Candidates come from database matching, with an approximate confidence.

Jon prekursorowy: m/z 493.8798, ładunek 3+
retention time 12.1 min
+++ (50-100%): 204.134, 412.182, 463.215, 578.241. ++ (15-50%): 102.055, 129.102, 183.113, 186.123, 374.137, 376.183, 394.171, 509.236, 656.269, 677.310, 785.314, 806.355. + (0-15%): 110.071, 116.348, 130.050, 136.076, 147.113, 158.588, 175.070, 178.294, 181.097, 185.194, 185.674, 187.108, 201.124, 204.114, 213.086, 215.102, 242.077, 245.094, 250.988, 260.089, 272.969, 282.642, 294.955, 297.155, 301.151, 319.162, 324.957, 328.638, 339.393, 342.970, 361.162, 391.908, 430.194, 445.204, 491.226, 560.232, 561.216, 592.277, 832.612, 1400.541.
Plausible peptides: {"EGKDPM[Oxidation]EVDSGDGK": "99%"}
Theoretical neutral mass: 1478.6195 Da; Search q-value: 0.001; Neutral mass: 1478.618 Da; Order not shown by the fragments: E1-D4, P5-M6
Peak assignments:
- a1, 102.055
- y1-H2O, 129.102
- y1, 147.113
- y2-H2O, 186.123
- y2-NH3, 187.108
- y2, 204.134
- internal DP, 213.086
- internal VD, 215.102
- internal DSG-H2O, 242.077
- internal PM[Oxidation], 245.094
- internal DSG, 260.089
- b3-H2O, 297.155
- y3-H2O, 301.151
- y3, 319.162
- b6-H2O(2+), 328.638
- internal PM[Oxidation]E, 374.137
- y4, 376.183
- b4-H2O, 412.182
- b4, 430.194
- y5-H2O, 445.204
- y5, 463.215
- b5-H2O, 509.236
- y6-H2O, 560.232
- y6-NH3, 561.216
- y6, 578.241
- b6-H2O, 656.269
- y7, 677.310
- b7-H2O, 785.314
- y8, 806.355

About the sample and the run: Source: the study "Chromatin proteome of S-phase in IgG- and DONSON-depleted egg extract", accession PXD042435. The specimen is from Xenopus laevis. Sample conditions: material: egg extract replicating chromatin; fraction: band 05. Protease used: trypsin. These spectra were measured on Orbitrap Fusion Lumos.